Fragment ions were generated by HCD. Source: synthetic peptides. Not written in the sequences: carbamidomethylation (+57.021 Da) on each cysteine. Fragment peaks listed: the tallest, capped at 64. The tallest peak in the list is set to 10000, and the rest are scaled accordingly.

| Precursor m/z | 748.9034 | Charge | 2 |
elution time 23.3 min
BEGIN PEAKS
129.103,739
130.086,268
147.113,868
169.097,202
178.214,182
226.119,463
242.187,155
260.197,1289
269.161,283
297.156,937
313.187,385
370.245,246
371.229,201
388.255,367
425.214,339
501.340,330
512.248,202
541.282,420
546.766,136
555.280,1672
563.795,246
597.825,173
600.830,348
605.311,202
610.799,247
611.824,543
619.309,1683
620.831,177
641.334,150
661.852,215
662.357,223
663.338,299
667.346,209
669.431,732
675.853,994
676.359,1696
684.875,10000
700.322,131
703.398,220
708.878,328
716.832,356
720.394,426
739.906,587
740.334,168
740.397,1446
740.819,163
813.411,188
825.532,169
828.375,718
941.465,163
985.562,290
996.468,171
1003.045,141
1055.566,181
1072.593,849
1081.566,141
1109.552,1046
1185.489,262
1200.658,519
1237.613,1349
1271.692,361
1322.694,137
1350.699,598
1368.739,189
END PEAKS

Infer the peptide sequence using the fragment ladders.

The precursor at m/z 748.9034, charge 2+, has a neutral mass of 1495.792 Da.

y-ion ladder, read starting at the C-terminus, from H2O plus a proton (19.018):
y1 147.113: +128.095 = K
y2 260.197: +113.084 = L/I
y3 388.255: +128.058 = Q
y4 501.340: +113.085 = L/I
y6 669.431: +168.091 = a gap that fits A + P (order open)
y7 825.532: +156.101 = R
y8 985.562: +160.030 = C(+57.02)
y9 1072.593: +87.031 = S
y10 1200.658: +128.065 = Q
y11 1271.692: +71.034 = A
y12 1368.739: +97.047 = P
Last y ion to whole peptide (MH+): 128.06 = a gap that fits Q, or A + G (order open)

Series: b; read from: N-terminus; start: a proton (1.007):
b ion 226.119: +225.112 = a gap that fits P + Q (order open)
b ion 297.156: +71.037 = A
b ion 425.214: +128.058 = Q
b ion 512.248: +87.034 = S
b ion 828.375: +316.127 = a gap that fits C(+57.02) + R (order open)
b ion 996.468: +168.093 = a gap that fits A + P (order open)
b ion 1109.552: +113.084 = L/I
b ion 1237.613: +128.061 = Q
b ion 1350.699: +113.086 = L/I
Interval from the last b ion to the full peptide (MH+ less H2O): 128.09 = K

So far the sequence reads [gap 128.06]PAQSCR[gap 168.093]LQLK, with masses in place of the unread parts. I and L are not distinguished.

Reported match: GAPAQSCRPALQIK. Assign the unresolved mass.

128.06 Da is GA, whose residues add up to 128.059.
168.093 Da is PA, whose residues add up to 168.090.
Its calculated mass is 1495.793 Da, and the precursor gives 1495.792.

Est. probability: 0.99
Marked peaks: {"y1-H2O+": 129.10, "y1-NH3+": 130.09, "y1+": 147.11, "int AP": 169.10, "b3+": 226.12, "y2-H2O+": 242.19, "y2+": 260.20, "a4+": 269.16, "b4+": 297.16, "int ALQ": 313.19, "y3-H2O+": 370.25, "y3-NH3+": 371.23, "y3+": 388.26, "b5+": 425.21, "y4+": 501.34, "b6+": 512.25, "b11-NH3++": 546.77, "b11++": 555.28, "y10++": 600.83, "b12-NH3++": 610.80, "b12++": 619.31, "y6+": 669.43, "b13++": 675.85, "y12-NH3++": 676.36, "y12++": 684.88, "int PAQSCR": 700.32, "y13++": 720.39, "precursor-H2O++": 739.91, "precursor-NH3++": 740.40, "y7+": 825.53, "b8+": 828.38, "y8+": 985.56, "b10+": 996.47, "y9-NH3+": 1055.57, "y9+": 1072.59, "b11+": 1109.55, "y10+": 1200.66, "b12+": 1237.61, "y11+": 1271.69, "a13+": 1322.69, "b13+": 1350.70, "y12+": 1368.74}